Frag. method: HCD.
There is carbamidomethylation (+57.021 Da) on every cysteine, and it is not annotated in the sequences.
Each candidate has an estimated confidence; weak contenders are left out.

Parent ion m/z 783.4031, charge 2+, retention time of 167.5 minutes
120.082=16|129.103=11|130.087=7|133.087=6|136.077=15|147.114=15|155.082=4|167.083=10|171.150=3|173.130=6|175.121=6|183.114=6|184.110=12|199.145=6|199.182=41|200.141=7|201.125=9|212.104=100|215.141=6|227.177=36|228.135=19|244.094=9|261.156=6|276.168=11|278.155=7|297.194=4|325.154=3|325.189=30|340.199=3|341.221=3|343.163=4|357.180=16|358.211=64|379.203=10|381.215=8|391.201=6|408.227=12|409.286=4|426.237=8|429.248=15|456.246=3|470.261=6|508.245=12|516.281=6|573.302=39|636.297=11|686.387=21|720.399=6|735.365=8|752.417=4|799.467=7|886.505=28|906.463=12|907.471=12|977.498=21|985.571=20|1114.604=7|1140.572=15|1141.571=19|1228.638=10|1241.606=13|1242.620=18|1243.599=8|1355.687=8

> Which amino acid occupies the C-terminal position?
Lysine, K.

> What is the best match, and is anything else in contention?
  PNLTYAADLVETMK	0.99

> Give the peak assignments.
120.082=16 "?"|129.103=11 "y1-H2O"|130.087=7 "y1-NH3"|133.087=6 "?"|136.077=15 "immonium Y"|147.114=15 "y1"|155.082=4 "?"|167.083=10 "?"|171.150=3 "?"|173.130=6 "?"|175.121=6 "?"|183.114=6 "?"|184.110=12 "a2"|199.145=6 "?"|199.182=41 "?"|200.141=7 "?"|201.125=9 "?"|212.104=100 "b2"|215.141=6 "?"|227.177=36 "?"|228.135=19 "?"|244.094=9 "?"|261.156=6 "?"|276.168=11 "?"|278.155=7 "y2"|297.194=4 "a3"|325.154=3 "?"|325.189=30 "b3"|340.199=3 "?"|341.221=3 "?"|343.163=4 "?"|357.180=16 "?"|358.211=64 "?"|379.203=10 "y3"|381.215=8 "?"|391.201=6 "?"|408.227=12 "b4-H2O"|409.286=4 "?"|426.237=8 "b4"|429.248=15 "?"|456.246=3 "?"|470.261=6 "?"|508.245=12 "y4"|516.281=6 "?"|573.302=39 "?"|636.297=11 "?"|686.387=21 "?"|720.399=6 "y6"|735.365=8 "?"|752.417=4 "?"|799.467=7 "?"|886.505=28 "?"|906.463=12 "y8"|907.471=12 "y8 iso1"|977.498=21 "y9"|985.571=20 "?"|1114.604=7 "?"|1140.572=15 "y10"|1141.571=19 "y10 iso1"|1228.638=10 "?"|1241.606=13 "y11"|1242.620=18 "y11 iso1"|1243.599=8 "?"|1355.687=8 "?"

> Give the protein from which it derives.
Phosphoglucomutase-1 (PGM1, P36871), residues 264 to 277.

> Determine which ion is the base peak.
For m/z 212.104, the assignment is b2: the first 2 residues (PN), charge 1+.